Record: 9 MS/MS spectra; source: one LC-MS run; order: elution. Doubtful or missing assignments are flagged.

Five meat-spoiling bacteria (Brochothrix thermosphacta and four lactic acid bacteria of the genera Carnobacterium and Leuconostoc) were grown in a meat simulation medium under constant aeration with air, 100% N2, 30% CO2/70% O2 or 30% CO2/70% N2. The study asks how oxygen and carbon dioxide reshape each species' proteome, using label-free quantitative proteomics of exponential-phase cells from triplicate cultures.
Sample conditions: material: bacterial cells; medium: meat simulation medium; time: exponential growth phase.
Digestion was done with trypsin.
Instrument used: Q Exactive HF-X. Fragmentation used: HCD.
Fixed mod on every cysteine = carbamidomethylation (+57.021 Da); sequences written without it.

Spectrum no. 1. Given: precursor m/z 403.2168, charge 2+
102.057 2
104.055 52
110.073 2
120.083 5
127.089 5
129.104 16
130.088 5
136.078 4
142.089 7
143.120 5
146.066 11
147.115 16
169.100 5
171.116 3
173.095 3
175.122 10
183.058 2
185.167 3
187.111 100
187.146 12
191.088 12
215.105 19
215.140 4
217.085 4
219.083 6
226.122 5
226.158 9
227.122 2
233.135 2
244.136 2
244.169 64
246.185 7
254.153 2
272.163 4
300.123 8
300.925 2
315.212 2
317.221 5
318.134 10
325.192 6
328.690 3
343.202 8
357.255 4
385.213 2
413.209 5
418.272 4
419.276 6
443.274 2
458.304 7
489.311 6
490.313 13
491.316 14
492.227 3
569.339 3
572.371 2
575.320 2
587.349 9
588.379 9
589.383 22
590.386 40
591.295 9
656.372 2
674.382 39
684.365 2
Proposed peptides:
- MSETLPK (confidence 0.99)
Calculated monoisotopic mass: 804.4051 Da | Precursor mass error: +17.2 ppm | Cleavages seen: 6 of 6 | From protein: Alpha/beta hydrolase (BTBSAS_10159, A0A1D2K056) | Neutral mass: 804.419 Da
Peaks accounted for:
- immonium E, 102.057
- immonium M, 104.055
- y1-H2O, 129.104
- y1-NH3, 130.088
- y1, 147.115
- a2, 191.088
- b2, 219.083
- y2-H2O, 226.158
- y2, 244.169
- int SET-H2O, 300.123
- int SET, 318.134
- y6-H2O²⁺, 328.690
- y3, 357.255
- y4, 458.304
- y5-H2O, 569.339
- y5, 587.349
- y6-H2O, 656.372
- y6, 674.382

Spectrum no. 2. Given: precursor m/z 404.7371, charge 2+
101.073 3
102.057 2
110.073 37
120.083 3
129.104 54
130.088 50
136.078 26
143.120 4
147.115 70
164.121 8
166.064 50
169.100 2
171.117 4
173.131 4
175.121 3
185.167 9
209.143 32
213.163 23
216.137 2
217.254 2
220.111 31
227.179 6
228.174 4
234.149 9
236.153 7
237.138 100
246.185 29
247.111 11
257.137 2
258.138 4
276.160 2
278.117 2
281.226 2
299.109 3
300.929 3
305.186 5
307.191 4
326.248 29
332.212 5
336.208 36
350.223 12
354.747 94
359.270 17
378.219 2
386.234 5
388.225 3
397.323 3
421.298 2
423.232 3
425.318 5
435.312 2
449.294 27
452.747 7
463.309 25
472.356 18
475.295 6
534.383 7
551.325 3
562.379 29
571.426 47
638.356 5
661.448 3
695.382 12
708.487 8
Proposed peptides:
- LGYGLASK (confidence 0.99)
Calculated monoisotopic mass: 807.4491 Da | Precursor mass error: +13.1 ppm | Cleavages seen: 6 of 7 | Neutral mass: 807.460 Da
Peaks accounted for:
- y1-H2O, 129.104
- y1-NH3, 130.088
- immonium Y, 136.078
- a2, 143.120
- y1, 147.115
- b2, 171.117
- y2-H2O, 216.137
- y2, 234.149
- y3, 305.186
- y5, 475.295
- y6, 638.356
- y7, 695.382
Looks chimeric with: VHVILVK, 2+, precursor 404.28. Ions: b2 237.138, y2 246.185, b3 336.208, y3 359.270, b4 449.294, y4 472.356, b5 562.379, y5 571.426, b6 661.448, y6 708.487

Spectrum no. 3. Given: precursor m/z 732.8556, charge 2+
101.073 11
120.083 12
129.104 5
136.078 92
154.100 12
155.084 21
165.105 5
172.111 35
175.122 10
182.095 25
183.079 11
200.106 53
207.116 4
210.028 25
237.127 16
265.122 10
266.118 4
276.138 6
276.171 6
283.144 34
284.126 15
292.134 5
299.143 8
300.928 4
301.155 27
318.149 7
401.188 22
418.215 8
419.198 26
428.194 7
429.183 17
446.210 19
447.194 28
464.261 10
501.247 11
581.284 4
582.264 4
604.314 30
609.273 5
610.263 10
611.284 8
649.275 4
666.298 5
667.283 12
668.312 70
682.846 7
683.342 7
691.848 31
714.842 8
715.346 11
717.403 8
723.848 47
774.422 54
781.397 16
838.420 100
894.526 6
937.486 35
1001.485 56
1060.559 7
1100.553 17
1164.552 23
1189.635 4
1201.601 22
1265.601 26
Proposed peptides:
- QATYYGIGM(+15.99)STTR (confidence 0.99)
Calculated monoisotopic mass: 1463.6715 Da | Precursor mass error: +17.2 ppm | Cleavages seen: 9 of 12 | From protein: L-lactate dehydrogenase (lctE, A0A1D2KFU4) | Neutral mass: 1463.697 Da
Peaks accounted for:
- a1, 101.073
- immonium Y, 136.078
- a2, 172.111
- y1, 175.122
- b2-H2O, 182.095
- b2-NH3, 183.079
- b2, 200.106
- int TY-CO, 237.127
- int TY, 265.122
- y2, 276.171
- b3-H2O, 283.144
- b3-NH3, 284.126
- b3, 301.155
- b4-H2O, 446.210
- b4-NH3, 447.194
- y9²⁺, 501.247
- y6-CH4SO, 604.314
- b5-H2O, 609.273
- b5-NH3, 610.263
- y5, 611.284
- b6-H2O, 666.298
- b6-NH3, 667.283
- y6, 668.312
- y7-CH4SO, 717.403
- precursor-H2O²⁺, 723.848
- y8-CH4SO, 774.422
- y7, 781.397
- y8, 838.420
- y9-CH4SO, 937.486
- y9, 1001.485
- y10-CH4SO, 1100.553
- y10, 1164.552
- y11-CH4SO, 1201.601
- y11, 1265.601

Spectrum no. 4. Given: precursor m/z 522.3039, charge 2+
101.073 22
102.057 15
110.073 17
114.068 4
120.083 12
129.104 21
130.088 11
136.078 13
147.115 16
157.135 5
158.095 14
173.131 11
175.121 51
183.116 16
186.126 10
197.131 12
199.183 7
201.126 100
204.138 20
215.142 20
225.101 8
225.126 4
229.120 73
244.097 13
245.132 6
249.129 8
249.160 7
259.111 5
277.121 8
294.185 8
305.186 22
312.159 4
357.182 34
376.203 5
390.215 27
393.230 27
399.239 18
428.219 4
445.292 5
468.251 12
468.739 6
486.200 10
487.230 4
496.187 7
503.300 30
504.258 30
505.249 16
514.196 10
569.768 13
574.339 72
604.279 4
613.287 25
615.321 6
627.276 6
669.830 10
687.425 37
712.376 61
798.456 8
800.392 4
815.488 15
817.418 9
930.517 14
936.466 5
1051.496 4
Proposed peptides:
- LDQLAITNR (confidence 0.99)
Calculated monoisotopic mass: 1042.5771 Da | Precursor mass error: +15.5 ppm | Cleavages seen: 7 of 8 | Neutral mass: 1042.593 Da
Peaks accounted for:
- immonium Q, 101.073
- y1-NH3, 158.095
- y1, 175.121
- int IT-H2O, 197.131
- a2, 201.126
- int IT, 215.142
- b2, 229.120
- int DQ, 244.097
- b3, 357.182
- y3, 390.215
- y7-H2O²⁺, 399.239
- int DQLA, 428.219
- y4, 503.300
- y5, 574.339
- y6, 687.425
- y7-NH3, 798.456
- y7, 815.488
- y8, 930.517
Looks chimeric with: VEISSDSHPFYTGK, 3+, precursor 522.93. Ions: y1 147.115, y2 204.138, y3 305.186, y4 468.251, y5 615.321, y6 712.376, y8 936.466, y9 1051.496

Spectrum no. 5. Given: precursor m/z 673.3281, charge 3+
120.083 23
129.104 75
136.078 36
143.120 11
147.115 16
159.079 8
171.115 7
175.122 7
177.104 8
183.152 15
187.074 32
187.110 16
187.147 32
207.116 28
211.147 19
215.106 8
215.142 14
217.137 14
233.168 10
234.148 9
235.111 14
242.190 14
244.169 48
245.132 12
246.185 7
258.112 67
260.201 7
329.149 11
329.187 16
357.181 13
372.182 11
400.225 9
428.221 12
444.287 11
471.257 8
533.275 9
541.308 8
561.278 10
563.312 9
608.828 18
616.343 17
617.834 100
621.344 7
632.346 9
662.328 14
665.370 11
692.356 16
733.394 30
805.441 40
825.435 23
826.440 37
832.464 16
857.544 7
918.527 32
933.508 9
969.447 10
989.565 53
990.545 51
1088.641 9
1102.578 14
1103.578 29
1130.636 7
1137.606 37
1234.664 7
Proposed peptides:
- AYEELKDTVGSYTAMDPK (confidence 0.90)
Calculated monoisotopic mass: 2016.9350 Da | Precursor mass error: +13.6 ppm | Cleavages seen: 6 of 17 | From protein: Penicillin-binding transpeptidase domain-containing protein (CNY62_03105, A0A1D2LX13) | Neutral mass: 2016.962 Da
Peaks accounted for:
- y1-H2O, 129.104
- immonium Y, 136.078
- y1, 147.115
- a2, 207.116
- b2, 235.111
- y2, 244.169
- y5, 561.278
- y6, 662.328
- y9, 969.447
Looks chimeric with: GEAVAIIETTDVK, 2+, precursor 673.37. Ions: b2 187.074, y2 246.185, b3 258.112, b4 357.181, b5 428.221, b6 541.308, y5 563.312, y6 692.356, y7 805.441, y8 918.527, y9 989.565, y10 1088.641

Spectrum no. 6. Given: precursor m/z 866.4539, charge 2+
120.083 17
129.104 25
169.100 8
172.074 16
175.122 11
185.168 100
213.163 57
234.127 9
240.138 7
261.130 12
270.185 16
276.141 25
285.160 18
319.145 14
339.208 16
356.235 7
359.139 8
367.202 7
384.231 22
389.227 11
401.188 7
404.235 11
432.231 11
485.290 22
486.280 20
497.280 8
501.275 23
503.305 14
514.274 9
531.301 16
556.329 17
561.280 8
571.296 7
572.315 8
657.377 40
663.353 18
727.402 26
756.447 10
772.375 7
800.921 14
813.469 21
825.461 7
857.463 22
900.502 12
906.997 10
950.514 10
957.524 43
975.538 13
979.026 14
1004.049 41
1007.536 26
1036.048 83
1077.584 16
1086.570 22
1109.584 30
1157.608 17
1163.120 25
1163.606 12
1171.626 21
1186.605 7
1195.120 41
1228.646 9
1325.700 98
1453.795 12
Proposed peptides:
- LTAQM(+15.99)PFGNIAAPAGEK (confidence 0.60)
Neutral mass: 1730.893 Da
Peaks accounted for:
- immonium F, 120.083
- y5, 501.275
- b5, 561.280
- y6, 572.315
- y12, 1171.626

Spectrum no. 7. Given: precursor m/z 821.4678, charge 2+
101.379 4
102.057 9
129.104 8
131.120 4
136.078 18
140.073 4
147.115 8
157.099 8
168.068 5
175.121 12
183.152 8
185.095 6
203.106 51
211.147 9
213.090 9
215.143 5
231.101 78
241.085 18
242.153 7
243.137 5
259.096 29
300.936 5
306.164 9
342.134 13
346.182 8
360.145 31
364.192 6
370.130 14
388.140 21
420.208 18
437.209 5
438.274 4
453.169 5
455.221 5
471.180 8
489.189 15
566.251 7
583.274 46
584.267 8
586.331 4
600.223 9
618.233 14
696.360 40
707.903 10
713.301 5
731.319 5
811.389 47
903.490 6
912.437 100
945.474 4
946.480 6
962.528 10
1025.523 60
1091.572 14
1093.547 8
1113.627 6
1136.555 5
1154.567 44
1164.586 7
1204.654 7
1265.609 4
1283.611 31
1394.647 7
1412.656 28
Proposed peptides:
- VGAPLIEGATVTGTVEK (confidence 0.90)
Calculated monoisotopic mass: 1640.8985 Da | Precursor mass error: +13.7 ppm | Cleavages seen: 6 of 16 | From protein: Large ribosomal subunit protein bL21 (rplU, A0A1D2K1D8) | Neutral mass: 1640.921 Da
Peaks accounted for:
- immonium E, 102.057
- a2, 129.104
- y1, 147.115
- b2, 157.099
- b5, 438.274
- y14²⁺, 707.903
- y10, 962.528
- y11, 1091.572
- y12, 1204.654
Looks chimeric with: TEEEELTDIYNMR, 2+, precursor 821.88. Ions: y1 175.121, b2 231.101, y2 306.164, b3 360.145, y3 420.208, b4 489.189, y4 583.274, b5 618.233, y5 696.360, b6 731.319, y6 811.389, y7 912.437, y8 1025.523, y9 1154.567, y10 1283.611, y11 1412.656

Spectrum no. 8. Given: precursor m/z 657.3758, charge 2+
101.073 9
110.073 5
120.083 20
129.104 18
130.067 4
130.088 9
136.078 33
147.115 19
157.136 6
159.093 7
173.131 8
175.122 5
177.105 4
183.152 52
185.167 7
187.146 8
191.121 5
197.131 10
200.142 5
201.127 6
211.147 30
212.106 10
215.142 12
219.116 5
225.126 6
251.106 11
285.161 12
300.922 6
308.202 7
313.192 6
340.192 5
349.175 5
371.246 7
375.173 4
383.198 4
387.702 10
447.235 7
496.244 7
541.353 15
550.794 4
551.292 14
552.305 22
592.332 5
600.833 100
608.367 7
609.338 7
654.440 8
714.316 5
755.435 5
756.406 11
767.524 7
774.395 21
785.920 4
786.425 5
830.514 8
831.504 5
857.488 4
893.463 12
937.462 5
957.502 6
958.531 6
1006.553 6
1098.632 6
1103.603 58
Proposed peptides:
- LPPLHFIFSDK (confidence 0.99)
Calculated monoisotopic mass: 1312.7180 Da | Precursor mass error: +14.5 ppm | Cleavages seen: 9 of 10 | Neutral mass: 1312.737 Da
Peaks accounted for:
- immonium H, 110.073
- immonium F, 120.083
- y1-H2O, 129.104
- y1-NH3, 130.088
- y1, 147.115
- a2, 183.152
- b2, 211.147
- b3, 308.202
- y3, 349.175
- y7²⁺, 447.235
- y4, 496.244
- y9²⁺, 552.305
- int PPLHF, 592.332
- y10²⁺, 600.833
- int PLHFI, 608.367
- y5, 609.338
- int PLHFIF, 755.435
- y6, 756.406
- y7, 893.463
- y8, 1006.553
- y9, 1103.603

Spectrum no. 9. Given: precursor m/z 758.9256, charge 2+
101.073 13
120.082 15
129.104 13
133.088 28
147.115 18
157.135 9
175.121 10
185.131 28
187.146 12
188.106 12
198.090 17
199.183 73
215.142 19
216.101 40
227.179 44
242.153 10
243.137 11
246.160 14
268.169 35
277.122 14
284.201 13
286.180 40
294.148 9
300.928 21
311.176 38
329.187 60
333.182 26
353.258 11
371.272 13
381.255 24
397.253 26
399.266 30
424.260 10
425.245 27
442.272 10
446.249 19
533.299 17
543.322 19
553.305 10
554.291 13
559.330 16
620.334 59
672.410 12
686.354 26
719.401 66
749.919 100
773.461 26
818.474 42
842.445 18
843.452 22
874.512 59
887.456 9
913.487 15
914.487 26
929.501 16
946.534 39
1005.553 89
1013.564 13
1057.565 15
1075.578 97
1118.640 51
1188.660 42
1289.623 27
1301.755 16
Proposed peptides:
- QSLIEQVVSSLGEK (confidence 0.99)
Calculated monoisotopic mass: 1515.8144 Da | Precursor mass error: +14.6 ppm | Cleavages seen: 10 of 13 | From protein: Endonuclease MutS2 (mutSB, A0A1D2L830) | Neutral mass: 1515.837 Da
Peaks accounted for:
- a1, 101.073
- y1-H2O, 129.104
- y1, 147.115
- a2, 188.106
- b2-H2O, 198.090
- int LI-CO, 199.183
- int IE-CO, 215.142
- b2, 216.101
- int LI, 227.179
- int IE, 243.137
- int VVS-H2O, 268.169
- int VVS, 286.180
- b3-H2O, 311.176
- b3, 329.187
- y3, 333.182
- b4-H2O, 424.260
- b4-NH3, 425.245
- b4, 442.272
- y5, 533.299
- b5-H2O, 553.305
- b5-NH3, 554.291
- y6, 620.334
- y7, 719.401
- precursor-H2O²⁺, 749.919
- y8, 818.474
- y9-NH3, 929.501
- y9, 946.534
- y10-H2O, 1057.565
- y10, 1075.578
- y11, 1188.660
- y12, 1301.755